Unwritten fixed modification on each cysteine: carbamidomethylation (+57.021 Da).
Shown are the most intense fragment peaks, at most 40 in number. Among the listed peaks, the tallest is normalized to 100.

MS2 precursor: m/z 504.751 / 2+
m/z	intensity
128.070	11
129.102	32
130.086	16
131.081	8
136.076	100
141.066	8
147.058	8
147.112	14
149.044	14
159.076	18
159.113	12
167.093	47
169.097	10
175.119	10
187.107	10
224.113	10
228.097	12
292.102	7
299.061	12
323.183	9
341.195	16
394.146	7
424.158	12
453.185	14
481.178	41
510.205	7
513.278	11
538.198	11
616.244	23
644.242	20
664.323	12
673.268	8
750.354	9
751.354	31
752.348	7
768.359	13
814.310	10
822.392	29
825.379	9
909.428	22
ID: VSASSSSEVR - secure
PTMs: none
Monoisotopic mass: 1007.4884 Da
Intensity explained: 20%
Residues the ladder does not order: S5-V9
Explained peaks:
175.12  y1+
664.32  y6+
751.35  y7+
822.39  y8+
909.43  y9+
187.11  b2+
169.10  b2-H2O+
159.11  a2+

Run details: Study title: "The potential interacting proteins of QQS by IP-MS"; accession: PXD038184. Origin (species): Arabidopsis thaliana. enzyme=trypsin. Which instrument and fragmentation? LTQ and HCD.